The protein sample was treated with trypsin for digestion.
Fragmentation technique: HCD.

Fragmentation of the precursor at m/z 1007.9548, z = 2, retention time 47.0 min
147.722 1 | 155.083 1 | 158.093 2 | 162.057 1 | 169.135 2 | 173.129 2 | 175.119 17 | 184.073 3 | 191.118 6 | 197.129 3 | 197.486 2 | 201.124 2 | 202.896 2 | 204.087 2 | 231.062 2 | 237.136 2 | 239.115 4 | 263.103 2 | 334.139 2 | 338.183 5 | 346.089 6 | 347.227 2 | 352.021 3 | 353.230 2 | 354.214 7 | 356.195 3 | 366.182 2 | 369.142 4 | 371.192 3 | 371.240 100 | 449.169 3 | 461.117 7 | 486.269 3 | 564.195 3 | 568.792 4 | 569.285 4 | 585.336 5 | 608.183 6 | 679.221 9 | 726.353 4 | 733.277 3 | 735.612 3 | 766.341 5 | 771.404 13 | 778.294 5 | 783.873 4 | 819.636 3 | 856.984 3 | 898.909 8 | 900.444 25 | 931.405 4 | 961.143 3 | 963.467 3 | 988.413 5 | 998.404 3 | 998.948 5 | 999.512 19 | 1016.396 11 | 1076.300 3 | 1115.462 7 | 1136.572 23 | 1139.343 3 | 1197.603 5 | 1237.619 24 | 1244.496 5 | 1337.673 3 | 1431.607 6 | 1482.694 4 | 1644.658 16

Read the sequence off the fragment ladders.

The precursor at m/z 1007.9548, charge 2+, has a neutral mass of 2013.895 Da.

Reading the y ions from the C-terminus, with water plus a proton (19.018) as the start:
y1 175.119: +156.101 = R
y3 371.240: +196.121 = a gap consistent with P + V
y4 486.269: +115.029 = D
y5 585.336: +99.067 = V
y? 771.404: +186.068 = a gap consistent with W, or A + D, or E + G
y? 900.444: +129.040 = E
y? 999.512: +99.068 = V
y? 1136.572: +137.060 = H
y? 1237.619: +101.047 = T
Mass difference, last y ion to MH+: 777.28 = a stretch of undetermined residues

b ladder, starting at 1.007 for a proton, read from the N-terminus:
b? 334.139: +333.132 = a gap consistent with F + W, or M(+15.99) + W
b? 449.169: +115.030 = D
b? 564.195: +115.026 = D
b? 679.221: +115.026 = D
b? 778.294: +99.073 = V
b? 1016.396: +238.102 = a gap consistent with H + T
b? 1115.462: +99.066 = V
b? 1244.496: +129.034 = E
b? 1644.658: +400.162 = a stretch of undetermined residues
From the final b ion to the full peptide (MH+, water subtracted): 352.23 = a stretch of undetermined residues

Result: [333.132 Da]DDDVTHVE[186.068 Da]VD[196.121 Da]R, incomplete where a mass is shown.

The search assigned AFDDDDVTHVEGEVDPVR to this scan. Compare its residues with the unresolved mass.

Gap 333.132 -> AFD (333.132)
Gap 186.068 -> GE (186.064)
Gap 196.121 -> PV (196.121)
The whole peptide comes to 2013.892 Da, against 2013.895 measured.

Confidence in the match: almost certain, 99%
Ions assigned:
- 175.119: y1
- 371.240: y3
- 486.269: y4
- 585.336: y5
- 771.404: y7
- 900.444: y8
- 999.512: y9
- 1136.572: y10
- 568.792: y10++
- 1237.619: y11
- 726.353: y13++
- 783.873: y14++
- 898.909: y16++
- 334.139: b3
- 449.169: b4
- 564.195: b5
- 679.221: b6
- 778.294: b7
- 1016.396: b9
- 1115.462: b10
- 1244.496: b11
- 1644.658: b15
- 158.093: y1-NH3
- 353.230: y3-H2O
- 354.214: y3-NH3
- 191.118: a2
- 998.948: prec-H2O++
- 169.135: PV-CO internal
- 173.129: VT-CO internal
- 197.129: PV internal
- 201.124: VT internal
- 231.062: DD internal
- 237.136: HV internal
- 239.115: TH internal
- 263.103: FD internal
- 338.183: VTH internal
- 346.089: DDD internal
- 461.117: DDDD internal